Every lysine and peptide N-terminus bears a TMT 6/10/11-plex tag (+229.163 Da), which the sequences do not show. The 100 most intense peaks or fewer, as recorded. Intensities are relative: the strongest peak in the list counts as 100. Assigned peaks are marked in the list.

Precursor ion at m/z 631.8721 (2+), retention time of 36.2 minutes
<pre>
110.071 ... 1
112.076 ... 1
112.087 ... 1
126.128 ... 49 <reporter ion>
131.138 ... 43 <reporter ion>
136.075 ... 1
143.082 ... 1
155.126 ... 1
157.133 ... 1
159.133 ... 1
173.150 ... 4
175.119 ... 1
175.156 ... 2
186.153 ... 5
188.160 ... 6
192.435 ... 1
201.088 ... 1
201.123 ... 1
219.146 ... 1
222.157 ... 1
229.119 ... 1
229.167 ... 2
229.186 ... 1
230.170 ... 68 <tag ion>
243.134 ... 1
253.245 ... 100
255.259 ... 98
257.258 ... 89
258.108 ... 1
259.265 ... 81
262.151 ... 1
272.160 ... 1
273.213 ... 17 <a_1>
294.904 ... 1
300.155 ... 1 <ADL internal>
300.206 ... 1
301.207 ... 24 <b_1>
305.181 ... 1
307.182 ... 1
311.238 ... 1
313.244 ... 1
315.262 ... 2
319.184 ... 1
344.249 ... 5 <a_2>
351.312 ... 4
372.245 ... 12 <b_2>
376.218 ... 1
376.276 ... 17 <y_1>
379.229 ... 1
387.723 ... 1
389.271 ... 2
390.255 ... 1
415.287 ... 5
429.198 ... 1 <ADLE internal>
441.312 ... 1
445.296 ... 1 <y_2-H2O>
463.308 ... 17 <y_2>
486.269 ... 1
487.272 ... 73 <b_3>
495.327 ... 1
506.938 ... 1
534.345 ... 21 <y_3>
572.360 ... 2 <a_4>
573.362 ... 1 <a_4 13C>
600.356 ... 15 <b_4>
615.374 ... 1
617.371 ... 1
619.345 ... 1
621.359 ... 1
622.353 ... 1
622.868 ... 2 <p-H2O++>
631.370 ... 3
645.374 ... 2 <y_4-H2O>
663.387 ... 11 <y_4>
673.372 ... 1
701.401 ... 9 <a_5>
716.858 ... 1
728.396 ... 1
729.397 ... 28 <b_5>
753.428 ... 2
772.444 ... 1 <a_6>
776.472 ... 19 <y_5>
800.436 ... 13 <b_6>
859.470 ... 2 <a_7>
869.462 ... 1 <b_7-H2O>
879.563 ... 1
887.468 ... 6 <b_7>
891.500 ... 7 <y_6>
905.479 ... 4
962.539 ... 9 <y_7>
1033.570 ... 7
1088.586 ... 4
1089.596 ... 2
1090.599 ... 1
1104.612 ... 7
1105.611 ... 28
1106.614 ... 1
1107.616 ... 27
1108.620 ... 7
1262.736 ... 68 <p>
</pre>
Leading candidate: AADLEASK (prob. 99%)
Molecular formula: C49[13C]8H97N11[15N]2O18
Precursor mass error: +1.0 ppm
Matched intensity: 51%
Cleavages seen: 7 of 7
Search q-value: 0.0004
Order not shown by the fragments: none

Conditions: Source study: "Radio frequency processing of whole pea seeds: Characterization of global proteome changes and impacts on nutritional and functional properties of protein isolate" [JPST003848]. The sample material stems from Lathyrus oleraceus subsp. oleraceus. Recorded for this sample: material: seed protein isolate. Digestion was done with trypsin. Instrument for these spectra: Q Exactive.